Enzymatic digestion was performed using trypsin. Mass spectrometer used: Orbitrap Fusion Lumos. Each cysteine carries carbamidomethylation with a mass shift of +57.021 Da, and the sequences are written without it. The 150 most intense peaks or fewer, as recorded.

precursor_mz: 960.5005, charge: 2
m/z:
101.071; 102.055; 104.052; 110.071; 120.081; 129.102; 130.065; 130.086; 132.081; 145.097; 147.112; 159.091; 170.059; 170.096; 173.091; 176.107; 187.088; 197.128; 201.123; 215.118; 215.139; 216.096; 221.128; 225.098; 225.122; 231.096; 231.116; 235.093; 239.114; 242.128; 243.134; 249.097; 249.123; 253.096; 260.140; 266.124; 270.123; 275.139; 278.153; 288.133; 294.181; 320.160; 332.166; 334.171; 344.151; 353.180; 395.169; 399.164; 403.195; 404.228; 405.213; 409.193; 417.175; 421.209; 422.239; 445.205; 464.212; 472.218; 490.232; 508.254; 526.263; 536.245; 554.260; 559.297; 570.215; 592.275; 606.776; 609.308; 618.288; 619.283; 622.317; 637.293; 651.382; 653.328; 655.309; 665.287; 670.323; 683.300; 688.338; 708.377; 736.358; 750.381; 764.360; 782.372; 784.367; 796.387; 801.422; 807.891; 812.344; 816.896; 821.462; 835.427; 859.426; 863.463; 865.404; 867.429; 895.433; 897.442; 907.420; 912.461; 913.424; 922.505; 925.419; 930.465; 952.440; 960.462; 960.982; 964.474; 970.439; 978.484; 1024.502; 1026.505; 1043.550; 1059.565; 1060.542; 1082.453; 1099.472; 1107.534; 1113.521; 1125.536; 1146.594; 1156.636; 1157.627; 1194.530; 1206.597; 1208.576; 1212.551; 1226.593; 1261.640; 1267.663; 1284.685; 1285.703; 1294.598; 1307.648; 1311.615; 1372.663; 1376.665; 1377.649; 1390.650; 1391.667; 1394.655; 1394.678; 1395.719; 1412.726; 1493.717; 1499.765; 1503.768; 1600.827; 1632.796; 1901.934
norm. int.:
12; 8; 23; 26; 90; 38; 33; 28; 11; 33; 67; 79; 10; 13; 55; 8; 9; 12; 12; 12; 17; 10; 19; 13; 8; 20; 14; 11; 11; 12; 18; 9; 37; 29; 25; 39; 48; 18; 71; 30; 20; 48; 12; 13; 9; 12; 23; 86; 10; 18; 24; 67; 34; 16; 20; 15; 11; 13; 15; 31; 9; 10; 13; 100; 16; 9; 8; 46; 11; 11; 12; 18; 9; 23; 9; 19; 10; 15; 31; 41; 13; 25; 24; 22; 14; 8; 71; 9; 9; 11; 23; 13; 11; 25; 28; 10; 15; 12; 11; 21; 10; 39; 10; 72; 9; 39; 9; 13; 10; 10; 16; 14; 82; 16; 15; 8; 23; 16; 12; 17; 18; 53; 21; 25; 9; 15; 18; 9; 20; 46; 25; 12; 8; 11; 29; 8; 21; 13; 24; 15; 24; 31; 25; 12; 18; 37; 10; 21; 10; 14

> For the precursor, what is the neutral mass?
The m/z less the proton mass (1.00728), all multiplied by 2, is 1918.986 Da.

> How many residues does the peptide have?
Number of residues: 16.

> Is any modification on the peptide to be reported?
None.

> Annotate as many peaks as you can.
y1 +K 147.112, y2 +F 294.181, y3 +Q 422.239, y4 +H 559.297, y5 +E 688.338, y6 +L 801.422, y7 +E 930.465, y8 +L 1043.550, y9 +L 1156.636, y10 +Q 1284.685, y13 +TSQ 1600.827, b2 +TA 173.091, b3 +F 320.160, b4 +T 421.209, b7 +SQQ 764.360, y1-H2O 129.102, y1-NH3 130.086, y3-H2O 404.228, y3-NH3 405.213, y5-H2O 670.323, y7-H2O 912.461, y10-NH3 1267.663, y11-NH3 1395.719, b4-H2O 403.195, b5-H2O 490.232, b6-H2O 618.288, b8-H2O 859.426, a2 145.097, a7 736.358, int(EHQ) 395.169, int(TSQQ) 445.205, int(FTSQ) 464.212, Imm-Q 101.071, Imm-E 102.055, Imm-H 110.071, Imm-F 120.081

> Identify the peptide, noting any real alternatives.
{"TAFTSQQLLELEHQFK": 0.99}
Likely co-fragmented peptide: WTEIEDSHTLVTVMMK [z=2] - y2 278.153, b2 288.133, y3 409.193, b3 417.175, y5 609.308, y6 708.377, y7 821.462, y8 922.505, y9 1059.565, b9 1099.472, y10 1146.594, b10 1212.551, b11 1311.615, y14 1632.796